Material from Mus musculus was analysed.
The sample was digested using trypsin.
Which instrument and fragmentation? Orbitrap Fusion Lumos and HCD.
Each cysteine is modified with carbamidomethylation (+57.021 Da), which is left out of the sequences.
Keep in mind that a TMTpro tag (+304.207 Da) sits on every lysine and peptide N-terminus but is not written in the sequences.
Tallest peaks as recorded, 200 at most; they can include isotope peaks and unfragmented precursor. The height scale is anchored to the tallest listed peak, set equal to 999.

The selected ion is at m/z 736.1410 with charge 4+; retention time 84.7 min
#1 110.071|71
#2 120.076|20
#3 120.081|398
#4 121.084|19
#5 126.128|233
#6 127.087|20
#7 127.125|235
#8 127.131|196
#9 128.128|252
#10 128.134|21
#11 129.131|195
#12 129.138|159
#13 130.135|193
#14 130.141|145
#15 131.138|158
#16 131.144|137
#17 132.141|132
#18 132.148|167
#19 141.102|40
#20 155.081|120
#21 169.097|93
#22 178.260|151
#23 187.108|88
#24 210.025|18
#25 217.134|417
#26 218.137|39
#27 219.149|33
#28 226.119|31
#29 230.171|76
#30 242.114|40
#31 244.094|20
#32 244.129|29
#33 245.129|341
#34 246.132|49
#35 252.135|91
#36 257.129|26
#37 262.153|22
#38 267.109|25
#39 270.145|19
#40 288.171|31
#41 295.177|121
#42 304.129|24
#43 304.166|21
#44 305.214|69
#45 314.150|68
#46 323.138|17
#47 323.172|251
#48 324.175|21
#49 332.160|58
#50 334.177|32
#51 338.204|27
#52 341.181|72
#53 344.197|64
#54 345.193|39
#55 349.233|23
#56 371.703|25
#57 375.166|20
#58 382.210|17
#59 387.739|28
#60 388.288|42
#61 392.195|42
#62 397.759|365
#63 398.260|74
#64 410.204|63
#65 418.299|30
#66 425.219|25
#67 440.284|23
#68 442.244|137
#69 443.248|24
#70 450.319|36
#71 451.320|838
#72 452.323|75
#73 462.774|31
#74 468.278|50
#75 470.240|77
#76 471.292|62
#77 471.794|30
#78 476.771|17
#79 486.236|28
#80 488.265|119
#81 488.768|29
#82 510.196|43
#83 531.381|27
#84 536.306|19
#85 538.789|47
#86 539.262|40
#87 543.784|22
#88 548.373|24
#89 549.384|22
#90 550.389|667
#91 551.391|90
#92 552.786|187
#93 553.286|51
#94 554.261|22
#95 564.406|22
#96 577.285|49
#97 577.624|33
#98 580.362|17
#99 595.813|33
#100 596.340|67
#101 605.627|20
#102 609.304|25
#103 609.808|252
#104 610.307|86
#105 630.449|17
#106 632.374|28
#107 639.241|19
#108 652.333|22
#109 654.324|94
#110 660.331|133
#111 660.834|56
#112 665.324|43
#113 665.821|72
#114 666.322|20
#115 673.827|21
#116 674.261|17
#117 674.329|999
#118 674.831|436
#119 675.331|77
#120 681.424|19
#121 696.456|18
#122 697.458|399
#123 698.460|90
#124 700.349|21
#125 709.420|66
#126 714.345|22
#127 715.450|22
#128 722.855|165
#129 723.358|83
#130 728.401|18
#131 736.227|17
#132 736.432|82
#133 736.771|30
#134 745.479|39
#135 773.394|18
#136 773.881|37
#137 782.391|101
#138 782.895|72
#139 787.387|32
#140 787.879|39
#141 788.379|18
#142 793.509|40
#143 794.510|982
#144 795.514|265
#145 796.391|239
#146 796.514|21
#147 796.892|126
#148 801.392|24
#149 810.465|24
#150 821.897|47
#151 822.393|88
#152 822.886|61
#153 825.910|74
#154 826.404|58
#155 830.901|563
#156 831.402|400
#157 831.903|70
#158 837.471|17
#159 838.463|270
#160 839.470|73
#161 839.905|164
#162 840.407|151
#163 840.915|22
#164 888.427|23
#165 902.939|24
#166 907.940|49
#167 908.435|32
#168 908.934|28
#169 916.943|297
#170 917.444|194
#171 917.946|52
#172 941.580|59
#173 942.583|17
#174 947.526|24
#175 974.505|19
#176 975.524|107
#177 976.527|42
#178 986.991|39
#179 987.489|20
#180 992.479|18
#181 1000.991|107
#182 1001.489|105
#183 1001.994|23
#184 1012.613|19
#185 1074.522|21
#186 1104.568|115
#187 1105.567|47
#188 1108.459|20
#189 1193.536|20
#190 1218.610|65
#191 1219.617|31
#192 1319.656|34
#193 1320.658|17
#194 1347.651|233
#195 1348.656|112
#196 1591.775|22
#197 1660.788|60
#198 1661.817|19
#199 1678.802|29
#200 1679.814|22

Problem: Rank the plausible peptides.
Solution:
* YQLEHENEPFSPGPAFPFVK, probability 0.99

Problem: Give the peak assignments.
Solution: 451.320 is y1 | 550.389 is y2 | 697.458 is y3 | 349.233 is y3(2+) | 794.510 is y4 | 397.759 is y4(2+) | 941.580 is y5 | 471.292 is y5(2+) | 1012.613 is y6 | 632.374 is y9(2+) | 468.278 is b1 | 596.340 is b2 | 709.420 is b3 | 838.463 is b4 | 975.524 is b5 | 488.265 is b5(2+) | 1104.568 is b6 | 552.786 is b6(2+) | 1218.610 is b7 | 609.808 is b7(2+) | 1347.651 is b8 | 674.329 is b8(2+) | 722.855 is b9(2+) | 1591.775 is b10 | 796.391 is b10(2+) | 1678.802 is b11 | 839.905 is b11(2+) | 888.427 is b12(2+) | 916.943 is b13(2+) | 1000.991 is b15(2+) | 1074.522 is b16(2+) | 543.784 is b6-18(2+) | 665.324 is b8-18(2+) | 665.821 is b8-17(2+) | 714.345 is b9-17(2+) | 787.387 is b10-18(2+) | 787.879 is b10-17(2+) | 1660.788 is b11-18 | 830.901 is b11-18(2+) | 907.940 is b13-18(2+) | 992.479 is b15-17(2+) | 440.284 is a1 | 681.424 is a3 | 810.465 is a4 | 947.526 is a5 | 1319.656 is a8 | 127.087 is int PG-28 | 141.102 is int PA-28 | 155.081 is int PG | 169.097 is int PA | 217.134 is int PF-28 | 226.119 is int GPA | 242.114 is int SPG | 244.094 is int EN | 245.129 is int PF | 252.135 is int PGP | 267.109 is int EH | 314.150 is int PFS-18 | 323.172 is int PGPA | 332.160 is int PFS | 344.197 is int PFV | 392.195 is int FPF | 470.240 is int PGPAF | 486.236 is int PFSPG | 510.196 is int EHEN | 110.071 is imm. H | 120.081 is imm. F | 305.214 is intact tag | 126.128 is reporter ion | 127.125 is reporter ion | 127.131 is reporter ion | 128.128 is reporter ion | 128.134 is reporter ion | 129.131 is reporter ion | 129.138 is reporter ion | 130.135 is reporter ion | 130.141 is reporter ion | 131.138 is reporter ion | 131.144 is reporter ion | 132.141 is reporter ion | 132.148 is reporter ion | 121.084 is imm. F M+1 | 218.137 is int PF-28 M+1 | 246.132 is int PF M+1 | 324.175 is int PGPA M+1 | 398.260 is y4(2+) M+1 | 452.323 is y1 M+1 | 471.794 is y5(2+) M+1 | 488.768 is b5(2+) M+1 | 551.391 is y2 M+1 | 553.286 is b6(2+) M+1 | 610.307 is b7(2+) M+1 | 666.322 is b8-17(2+) M+1 | 674.831 is b8(2+) M+1 | 675.331 is b8(2+) M+2 | 698.460 is y3 M+1 | 723.358 is b9(2+) M+1 | 788.379 is b10-17(2+) M+1 | 795.514 is y4 M+1 | 796.514 is y4 M+2 | 796.892 is b10(2+) M+1 | 831.402 is b11-18(2+) M+1 | 831.903 is b11-18(2+) M+2 | 839.470 is b4 M+1 | 840.407 is b11(2+) M+1 | 840.915 is b11(2+) M+2 | 908.435 is b13-18(2+) M+1 | 908.934 is b13-18(2+) M+2 | 917.444 is b13(2+) M+1 | 917.946 is b13(2+) M+2 | 942.583 is y5 M+1 | 976.527 is b5 M+1 | 1001.489 is b15(2+) M+1 | 1001.994 is b15(2+) M+2 | 1105.567 is b6 M+1 | 1219.617 is b7 M+1 | 1320.658 is a8 M+1 | 1348.656 is b8 M+1 | 1679.814 is b11 M+1

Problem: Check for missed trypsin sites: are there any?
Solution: Missed cleavages: none.

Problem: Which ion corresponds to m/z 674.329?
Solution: Assignment for m/z 674.329: b8(2+), i.e. the first 8 residues (YQLEHENE), charge 2+.